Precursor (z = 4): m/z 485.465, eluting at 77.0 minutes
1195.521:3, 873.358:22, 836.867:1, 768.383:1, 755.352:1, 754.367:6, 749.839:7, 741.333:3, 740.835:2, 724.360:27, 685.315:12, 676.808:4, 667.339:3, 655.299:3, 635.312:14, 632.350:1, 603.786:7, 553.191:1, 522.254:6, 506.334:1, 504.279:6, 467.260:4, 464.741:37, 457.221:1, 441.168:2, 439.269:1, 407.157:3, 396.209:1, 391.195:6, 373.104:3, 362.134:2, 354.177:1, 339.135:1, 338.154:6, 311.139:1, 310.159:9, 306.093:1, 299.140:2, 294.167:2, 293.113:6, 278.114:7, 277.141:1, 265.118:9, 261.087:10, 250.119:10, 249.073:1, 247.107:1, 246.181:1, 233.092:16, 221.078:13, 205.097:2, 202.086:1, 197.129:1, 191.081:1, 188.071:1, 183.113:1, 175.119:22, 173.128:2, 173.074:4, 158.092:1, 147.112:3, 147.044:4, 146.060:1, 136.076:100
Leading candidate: YNYEYYDHRPFTDR
How sure: 0.99
Modified residues: none; Molecular formula: C89H115N23O27; Intensity explained: 64%; Cleavages seen: 10 of 13; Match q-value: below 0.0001; Source protein: Uncharacterized endoplasmic reticulum membrane protein YJR015W (YJR015W, P47090); Neutral mass: 1937.831 Da
Assigned peaks: 136.076 is Imm-Y, 158.092 is y1-NH3+, 175.119 is y1+, 250.119 is a2+, 261.087 is b2-NH3+, 265.118 is int YE-CO, 278.114 is b2+, 293.113 is int YE, 294.167 is int HR, 310.159 is y7+++, 391.195 is y3+, 396.209 is y6++, 407.157 is int NYE, 457.221 is y10+++, 464.741 is y7++, 522.254 is y8++, 553.191 is b4-NH3+, 603.786 is y9++, 635.312 is y5+, 676.808 is y10-NH3++, 685.315 is y10++, 740.835 is y11-H2O++, 741.333 is y11-NH3++, 749.839 is y11++

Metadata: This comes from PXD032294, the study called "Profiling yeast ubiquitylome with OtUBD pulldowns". The sample derives from Saccharomyces cerevisiae. Protease used: trypsin. Spectrometer: Q Exactive.